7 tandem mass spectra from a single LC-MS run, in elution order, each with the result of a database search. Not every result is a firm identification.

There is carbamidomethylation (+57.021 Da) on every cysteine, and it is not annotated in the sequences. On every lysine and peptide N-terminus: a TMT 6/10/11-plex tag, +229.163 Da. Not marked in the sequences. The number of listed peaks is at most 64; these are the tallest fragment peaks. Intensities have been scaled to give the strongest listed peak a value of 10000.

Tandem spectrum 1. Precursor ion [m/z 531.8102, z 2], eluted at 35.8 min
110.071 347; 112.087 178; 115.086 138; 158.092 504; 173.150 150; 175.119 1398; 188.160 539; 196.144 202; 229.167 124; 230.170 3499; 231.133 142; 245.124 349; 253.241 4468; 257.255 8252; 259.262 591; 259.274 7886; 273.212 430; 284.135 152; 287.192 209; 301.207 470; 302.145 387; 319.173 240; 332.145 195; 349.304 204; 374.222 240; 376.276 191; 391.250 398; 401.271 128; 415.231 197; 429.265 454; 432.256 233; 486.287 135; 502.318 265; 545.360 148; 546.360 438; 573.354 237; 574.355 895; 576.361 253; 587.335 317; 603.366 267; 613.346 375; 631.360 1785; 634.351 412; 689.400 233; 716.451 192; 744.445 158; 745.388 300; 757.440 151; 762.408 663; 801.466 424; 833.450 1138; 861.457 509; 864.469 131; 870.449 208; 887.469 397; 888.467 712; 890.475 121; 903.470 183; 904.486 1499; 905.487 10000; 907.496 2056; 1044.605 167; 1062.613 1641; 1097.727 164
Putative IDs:
* AQTTIGSR - 0.99
PTMs: only the fixed ones
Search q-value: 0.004
Taxon: Mytilus galloprovincialis
Ions assigned: 112.087 [immonium R-NH3]; 158.092 [y1-NH3]; 175.119 [y1]; 230.170 [intact tag]; 245.124 [y2-NH3]; 273.212 [a1]; 301.207 [b1]; 302.145 [y3-NH3]; 319.173 [y3]; 401.271 [a2]; 415.231 [y4-NH3]; 429.265 [b2]; 432.256 [y4]; 502.318 [a3]; 603.366 [a4]; 613.346 [b4-H2O]; 631.360 [b4]; 634.351 [y6]; 716.451 [a5]; 744.445 [b5]; 745.388 [y7-NH3]; 762.408 [y7]; 801.466 [b6]; 1062.613 [precursor]

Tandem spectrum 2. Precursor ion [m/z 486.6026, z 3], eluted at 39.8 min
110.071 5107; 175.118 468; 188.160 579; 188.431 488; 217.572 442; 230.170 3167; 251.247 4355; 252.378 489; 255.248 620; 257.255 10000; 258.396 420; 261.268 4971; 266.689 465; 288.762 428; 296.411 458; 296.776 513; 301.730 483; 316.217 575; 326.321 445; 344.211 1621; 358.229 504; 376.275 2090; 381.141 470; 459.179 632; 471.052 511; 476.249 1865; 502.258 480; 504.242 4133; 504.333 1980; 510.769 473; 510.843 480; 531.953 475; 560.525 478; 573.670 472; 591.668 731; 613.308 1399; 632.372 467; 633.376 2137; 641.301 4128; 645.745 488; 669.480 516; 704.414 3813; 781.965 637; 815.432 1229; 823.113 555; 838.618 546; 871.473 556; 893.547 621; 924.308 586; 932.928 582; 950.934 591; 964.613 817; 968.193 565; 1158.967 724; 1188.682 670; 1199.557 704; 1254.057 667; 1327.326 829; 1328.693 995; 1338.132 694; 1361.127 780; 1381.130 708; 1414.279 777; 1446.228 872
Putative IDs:
* NCHLAEQK - 0.99
PTMs: only the fixed ones
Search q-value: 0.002
Taxon: Mytilus galloprovincialis
Ions assigned: 110.071 [immonium H]; 230.170 [intact tag]; 316.217 [a1]; 344.211 [b1]; 376.275 [y1]; 476.249 [a2]; 504.242 [b2]; 504.333 [y2]; 613.308 [a3]; 633.376 [y3]; 641.301 [b3]; 704.414 [y4]

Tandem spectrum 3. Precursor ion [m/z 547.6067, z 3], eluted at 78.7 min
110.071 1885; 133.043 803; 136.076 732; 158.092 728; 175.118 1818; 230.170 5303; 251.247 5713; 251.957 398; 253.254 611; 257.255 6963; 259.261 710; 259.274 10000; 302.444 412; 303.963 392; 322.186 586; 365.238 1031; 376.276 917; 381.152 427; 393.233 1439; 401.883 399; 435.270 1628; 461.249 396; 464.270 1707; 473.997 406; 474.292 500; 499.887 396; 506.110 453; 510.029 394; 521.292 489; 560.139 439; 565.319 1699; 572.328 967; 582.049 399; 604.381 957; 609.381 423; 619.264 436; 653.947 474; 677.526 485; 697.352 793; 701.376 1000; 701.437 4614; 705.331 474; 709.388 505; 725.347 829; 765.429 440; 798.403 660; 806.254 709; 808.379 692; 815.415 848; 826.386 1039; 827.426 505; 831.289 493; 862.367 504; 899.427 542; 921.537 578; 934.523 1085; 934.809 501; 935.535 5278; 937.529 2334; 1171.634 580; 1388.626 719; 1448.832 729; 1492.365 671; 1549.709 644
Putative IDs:
* YATCTNEHLFR - 0.99
PTMs: only the fixed ones
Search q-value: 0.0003
Taxon: Mytilus galloprovincialis
Ions assigned: 110.071 [immonium H]; 133.043 [immonium C(cam)]; 136.076 [immonium Y]; 158.092 [y1-NH3]; 175.118 [y1]; 230.170 [intact tag]; 322.186 [y2]; 365.238 [a1]; 381.152 [int(NEH)]; 393.233 [b1]; 435.270 [y3]; 464.270 [b2]; 565.319 [b3]; 572.328 [y4]; 697.352 [a4]; 701.376 [y5]; 725.347 [b4]; 808.379 [b5-H2O]; 815.415 [y6]; 899.427 [y7-NH3]

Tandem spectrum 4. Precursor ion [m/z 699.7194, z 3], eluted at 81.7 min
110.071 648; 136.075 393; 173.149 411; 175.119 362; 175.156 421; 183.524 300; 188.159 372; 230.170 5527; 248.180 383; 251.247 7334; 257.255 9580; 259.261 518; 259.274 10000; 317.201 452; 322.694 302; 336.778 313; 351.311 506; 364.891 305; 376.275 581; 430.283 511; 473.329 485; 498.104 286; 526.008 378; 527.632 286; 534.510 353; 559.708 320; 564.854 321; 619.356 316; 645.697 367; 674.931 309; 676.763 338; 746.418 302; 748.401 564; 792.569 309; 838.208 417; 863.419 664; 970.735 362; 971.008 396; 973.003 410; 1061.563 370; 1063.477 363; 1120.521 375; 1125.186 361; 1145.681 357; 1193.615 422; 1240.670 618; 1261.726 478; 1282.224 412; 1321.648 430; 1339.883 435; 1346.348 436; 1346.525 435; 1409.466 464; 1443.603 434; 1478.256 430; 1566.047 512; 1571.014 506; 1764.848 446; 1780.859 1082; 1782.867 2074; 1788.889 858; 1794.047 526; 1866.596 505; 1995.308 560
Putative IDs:
* SLTQSMKDENEK - 0.90
PTMs: only the fixed ones
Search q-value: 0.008
Taxon: Mytilus galloprovincialis
Ions assigned: 230.170 [intact tag]; 317.201 [b1]; 376.275 [y1]; 430.283 [b2]; 619.356 [y3]; 746.418 [b5]; 748.401 [y4]; 863.419 [y5]

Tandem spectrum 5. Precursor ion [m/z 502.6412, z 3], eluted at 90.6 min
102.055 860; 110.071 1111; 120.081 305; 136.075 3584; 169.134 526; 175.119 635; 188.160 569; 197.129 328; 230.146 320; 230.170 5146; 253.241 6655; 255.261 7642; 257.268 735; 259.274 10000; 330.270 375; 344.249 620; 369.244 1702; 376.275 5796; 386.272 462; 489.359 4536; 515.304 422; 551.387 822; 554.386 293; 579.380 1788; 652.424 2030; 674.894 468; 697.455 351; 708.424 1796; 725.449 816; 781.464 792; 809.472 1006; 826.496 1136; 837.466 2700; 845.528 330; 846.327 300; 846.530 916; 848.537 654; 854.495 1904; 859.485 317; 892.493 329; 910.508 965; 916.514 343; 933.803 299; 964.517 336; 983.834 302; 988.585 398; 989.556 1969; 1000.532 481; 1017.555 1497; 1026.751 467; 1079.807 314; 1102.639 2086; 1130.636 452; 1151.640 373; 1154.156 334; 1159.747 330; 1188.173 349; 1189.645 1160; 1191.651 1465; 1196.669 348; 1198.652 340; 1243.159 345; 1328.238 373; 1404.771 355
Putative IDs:
* RPIEEYIK - 0.99
PTMs: only the fixed ones
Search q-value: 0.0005
Taxon: Mytilus galloprovincialis
Ions assigned: 102.055 [immonium E]; 136.075 [immonium Y]; 230.170 [intact tag]; 376.275 [y1]; 386.272 [b1]; 489.359 [y2]; 579.380 [b3-NH3]; 652.424 [y3]; 697.455 [a4]; 708.424 [b4-NH3]; 725.449 [b4]; 781.464 [y4]; 826.496 [a5]; 837.466 [b5-NH3]; 854.495 [b5]; 892.493 [y5-H2O]; 910.508 [y5]; 989.556 [a6]; 1000.532 [b6-NH3]; 1017.555 [b6]; 1102.639 [y7-H2O]; 1130.636 [b7]

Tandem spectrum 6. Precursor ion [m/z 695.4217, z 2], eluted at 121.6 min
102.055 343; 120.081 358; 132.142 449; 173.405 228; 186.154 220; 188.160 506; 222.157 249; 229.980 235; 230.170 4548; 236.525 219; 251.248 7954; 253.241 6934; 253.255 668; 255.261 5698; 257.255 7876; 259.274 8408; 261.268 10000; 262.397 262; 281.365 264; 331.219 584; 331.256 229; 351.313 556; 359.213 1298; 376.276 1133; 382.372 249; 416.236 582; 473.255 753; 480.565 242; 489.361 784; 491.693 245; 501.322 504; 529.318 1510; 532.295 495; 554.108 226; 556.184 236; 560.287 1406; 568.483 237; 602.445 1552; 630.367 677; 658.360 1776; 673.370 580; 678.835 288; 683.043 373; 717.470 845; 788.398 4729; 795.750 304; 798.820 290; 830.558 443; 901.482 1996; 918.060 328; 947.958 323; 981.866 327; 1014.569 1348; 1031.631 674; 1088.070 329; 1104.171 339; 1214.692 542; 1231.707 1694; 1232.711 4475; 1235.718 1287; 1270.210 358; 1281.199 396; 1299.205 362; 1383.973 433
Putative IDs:
* ENSIDILK - 0.75
* ENSIDLLK - 0.25
Ions assigned, assuming the first: 102.055 [immonium E]; 230.170 [intact tag]; 331.219 [a1]; 359.213 [b1]; 376.276 [y1]; 473.255 [b2]; 489.361 [y2]; 532.295 [a3]; 560.287 [b3]; 602.445 [y3]; 673.370 [b4]; 717.470 [y4]; 788.398 [b5]; 830.558 [y5]; 901.482 [b6]; 1014.569 [b7]; 1031.631 [y7]

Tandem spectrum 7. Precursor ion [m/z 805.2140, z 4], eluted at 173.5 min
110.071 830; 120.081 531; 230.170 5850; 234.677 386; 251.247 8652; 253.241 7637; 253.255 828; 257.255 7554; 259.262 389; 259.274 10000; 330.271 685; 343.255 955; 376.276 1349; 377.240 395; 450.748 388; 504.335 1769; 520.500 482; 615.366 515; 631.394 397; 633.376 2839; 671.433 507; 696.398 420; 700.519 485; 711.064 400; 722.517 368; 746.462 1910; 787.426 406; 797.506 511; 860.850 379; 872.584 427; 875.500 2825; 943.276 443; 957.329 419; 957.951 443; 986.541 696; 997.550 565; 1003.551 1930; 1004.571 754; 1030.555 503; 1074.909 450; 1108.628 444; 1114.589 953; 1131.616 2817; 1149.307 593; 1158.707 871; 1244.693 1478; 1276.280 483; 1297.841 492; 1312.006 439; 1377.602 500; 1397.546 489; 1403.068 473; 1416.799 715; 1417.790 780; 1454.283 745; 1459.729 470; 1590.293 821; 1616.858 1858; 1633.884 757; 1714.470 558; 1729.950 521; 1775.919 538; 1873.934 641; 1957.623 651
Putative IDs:
* IKEITDEEAEKIQQEIEQK - 0.99
PTMs: only the fixed ones
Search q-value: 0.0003
Taxon: Mytilus galloprovincialis
Ions assigned: 230.170 [intact tag]; 343.255 [b1]; 376.276 [y1]; 504.335 [y2]; 615.366 [y3-H2O]; 633.376 [y3]; 696.398 [b12^3]; 700.519 [b2]; 746.462 [y4]; 875.500 [y5]; 986.541 [y6-NH3]; 1003.551 [y6]; 1030.555 [y13^2]; 1114.589 [y7-NH3]; 1131.616 [y7]; 1158.707 [b6]; 1244.693 [y8]; 1416.799 [b8]; 1417.790 [b8 isotope]; 1616.858 [b10]

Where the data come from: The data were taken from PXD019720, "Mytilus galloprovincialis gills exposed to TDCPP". Sampled organism(s): Mytilus galloprovincialis. Sample details: run type: fraction series; material: gills; mixed conditions: control, solvent control (acetone) and TDCPP 10 µg/L at 7 and 28 days; extract: high pH reversed-phase peptide fraction; fraction: fraction 4. Proteins were subjected to digestion with trypsin. The mass spectrometer used for acquisition was LTQ Orbitrap Elite.